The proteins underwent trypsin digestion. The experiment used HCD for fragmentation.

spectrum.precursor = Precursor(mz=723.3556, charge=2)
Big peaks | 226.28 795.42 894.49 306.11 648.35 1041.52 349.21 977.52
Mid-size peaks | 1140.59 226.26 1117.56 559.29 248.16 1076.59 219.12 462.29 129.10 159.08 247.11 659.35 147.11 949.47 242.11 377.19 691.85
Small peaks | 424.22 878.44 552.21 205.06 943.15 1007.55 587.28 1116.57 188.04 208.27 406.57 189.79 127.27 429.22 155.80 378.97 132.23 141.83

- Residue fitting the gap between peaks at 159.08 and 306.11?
  The peaks are 147.03 apart, matching methionine (M) with oxidation with residue mass 147.04.

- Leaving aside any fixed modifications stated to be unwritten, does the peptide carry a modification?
  Yes, the peptide is modified: oxidation on M3 and oxidation on M5.

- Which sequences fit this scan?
  - TGM(+15.99)VM(+15.99)VFGEITTK (near certain, 99%)

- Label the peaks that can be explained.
  129.10 is y1-H2O, 147.11 is y1, 159.08 is b2, 205.06 is internal GM(+15.99), 219.12 is internal M(+15.99)V-CO, 242.11 is b3-CH4SO, 247.11 is internal M(+15.99)V, 248.16 is y2, 306.11 is b3, 349.21 is y3, 462.29 is y4, 552.21 is b5, 648.35 is y6, 795.42 is y7, 894.49 is y8, 977.52 is y9-CH4SO, 1041.52 is y9, 1076.59 is y10-CH4SO, 1140.59 is y10

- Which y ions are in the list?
  y1, y2, y3, y4, y6, y7, y8, y9 and y10.